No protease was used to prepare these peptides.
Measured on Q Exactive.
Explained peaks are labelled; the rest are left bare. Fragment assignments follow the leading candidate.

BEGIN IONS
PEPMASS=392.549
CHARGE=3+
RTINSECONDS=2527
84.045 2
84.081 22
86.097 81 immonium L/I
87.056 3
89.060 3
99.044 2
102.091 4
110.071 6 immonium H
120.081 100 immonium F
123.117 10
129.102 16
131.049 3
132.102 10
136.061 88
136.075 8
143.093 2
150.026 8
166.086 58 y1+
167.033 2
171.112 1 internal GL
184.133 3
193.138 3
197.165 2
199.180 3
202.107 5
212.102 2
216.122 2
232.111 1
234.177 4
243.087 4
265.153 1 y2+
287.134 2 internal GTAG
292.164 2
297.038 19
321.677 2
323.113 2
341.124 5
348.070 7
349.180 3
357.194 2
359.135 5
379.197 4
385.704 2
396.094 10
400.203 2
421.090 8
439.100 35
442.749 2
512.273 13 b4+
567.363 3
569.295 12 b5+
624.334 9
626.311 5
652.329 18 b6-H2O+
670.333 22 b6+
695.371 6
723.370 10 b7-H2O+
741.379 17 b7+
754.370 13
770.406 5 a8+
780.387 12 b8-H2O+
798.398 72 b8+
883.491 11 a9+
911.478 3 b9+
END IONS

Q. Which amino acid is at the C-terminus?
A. Phenylalanine (F)

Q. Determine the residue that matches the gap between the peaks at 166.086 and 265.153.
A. Here the gap is 99.067, a match for valine (V) with its residue mass of 99.068.

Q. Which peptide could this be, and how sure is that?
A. RFAHGTAGLVF
Assignment confidence: very high

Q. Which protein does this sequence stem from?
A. Heme A synthase COX15 (COX15, Q7KZN9), residues 262 to 272.

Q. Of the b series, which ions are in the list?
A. b4, b5, b6, b7, b8 and b9.

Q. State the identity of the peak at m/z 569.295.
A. m/z 569.295 = b5+; the first 5 residues (RFAHG), charge 1+.